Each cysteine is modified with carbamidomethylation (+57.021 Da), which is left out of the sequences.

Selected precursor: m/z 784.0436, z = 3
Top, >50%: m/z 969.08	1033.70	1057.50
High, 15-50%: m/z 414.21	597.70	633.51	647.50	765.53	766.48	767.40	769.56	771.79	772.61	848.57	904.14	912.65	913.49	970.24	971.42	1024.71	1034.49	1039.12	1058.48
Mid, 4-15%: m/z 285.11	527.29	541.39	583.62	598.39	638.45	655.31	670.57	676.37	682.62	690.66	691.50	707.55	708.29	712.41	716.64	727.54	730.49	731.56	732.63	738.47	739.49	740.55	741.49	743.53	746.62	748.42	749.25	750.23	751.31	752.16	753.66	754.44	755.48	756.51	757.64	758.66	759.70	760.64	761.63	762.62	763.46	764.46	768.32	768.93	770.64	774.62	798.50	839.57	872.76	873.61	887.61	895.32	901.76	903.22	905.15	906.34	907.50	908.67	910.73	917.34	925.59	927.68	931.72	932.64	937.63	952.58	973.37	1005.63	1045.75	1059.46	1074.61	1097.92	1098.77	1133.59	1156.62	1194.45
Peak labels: 798.50 = y6; 1057.50 = y9; 1156.62 = y10; 848.57 = y14(2+); 912.65 = y15(2+); 969.08 = y16(2+); 1033.70 = y17(2+); 285.11 = b2; 414.21 = b3; 527.29 = b4; 655.31 = b5; 541.39 = b8(2+); 1194.45 = b9; 597.70 = b9(2+); 647.50 = b10(2+); 952.58 = y8-H2O; 766.48 = b6-H2O; 767.40 = b6-H2O iso1; 1058.48 = y9 iso1
Match: (+42.01)-LEEIQECHLVSGDFDYLLK
Chance of being right: 0.75

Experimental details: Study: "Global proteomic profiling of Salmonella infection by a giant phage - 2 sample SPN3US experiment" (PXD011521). Cells pelleted and boiled in SDS buffer; SDS-PAGE with six gel slices per lane; TCEP reduction, iodoacetamide alkylation, trypsin digestion; label-free HPLC-ESI-MS/MS on an LTQ Orbitrap Velos Pro. For digestion, trypsin was used. Instrument of acquisition: LTQ Orbitrap Velos. Expect fragment mass errors of up to 0.5 m/z.